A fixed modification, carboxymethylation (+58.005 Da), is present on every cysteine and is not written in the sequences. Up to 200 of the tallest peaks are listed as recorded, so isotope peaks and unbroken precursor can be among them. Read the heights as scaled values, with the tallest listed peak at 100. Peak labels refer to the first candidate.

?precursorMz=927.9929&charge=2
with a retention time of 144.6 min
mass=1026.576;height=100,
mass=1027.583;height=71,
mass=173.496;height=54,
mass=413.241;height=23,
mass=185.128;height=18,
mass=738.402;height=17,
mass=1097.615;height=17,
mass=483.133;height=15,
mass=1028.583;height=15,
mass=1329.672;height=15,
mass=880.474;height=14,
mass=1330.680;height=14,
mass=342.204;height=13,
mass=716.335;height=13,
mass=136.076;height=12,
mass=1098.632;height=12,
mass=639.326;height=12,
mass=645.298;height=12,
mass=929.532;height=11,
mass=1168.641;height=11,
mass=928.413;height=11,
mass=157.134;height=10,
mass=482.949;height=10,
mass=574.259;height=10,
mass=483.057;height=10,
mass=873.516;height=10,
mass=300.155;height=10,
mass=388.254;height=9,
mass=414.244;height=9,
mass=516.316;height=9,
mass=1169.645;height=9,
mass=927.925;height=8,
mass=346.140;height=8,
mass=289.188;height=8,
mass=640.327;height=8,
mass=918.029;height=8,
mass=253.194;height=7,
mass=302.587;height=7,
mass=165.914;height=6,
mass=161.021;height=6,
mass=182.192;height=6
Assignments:
289.19	y3
388.25	y4
516.32	y5
1026.58	y10
1097.62	y11
1168.64	y12
1329.67	y13
185.13	b2
413.24	b4
157.13	a2
342.20	LLD internal
639.33	PGGWLQ internal
414.24	b4 M+1
640.33	PGGWLQ internal M+1
1027.58	y10 M+1
1028.58	y10 M+2
1169.65	y12 M+1
1330.68	y13 M+1
Proposed sequence: ALLDLCAAPGGWLQVAAK, near certain
Chemical formula: C84H135N21O24S
Mass error: +0.2 ppm
Intensity explained: 57%
Bonds covered: 9 of 17
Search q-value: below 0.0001
Source protein: pre-rRNA 2'-O-ribose RNA methyltransferase FTSJ3 (FTSJ3, Q8IY81)
Protein's organism: Homo sapiens
Precursor neutral mass: 1853.971 Da
Order not shown by the fragments: A1-L2, L3-D4, P9-L13, A16-K18

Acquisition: Taxonomy: Homo sapiens. Sample details: material: immortalized podocytes, streptavidin pulldown. The enzyme used for digestion was trypsin. Acquisition was done on Orbitrap Fusion.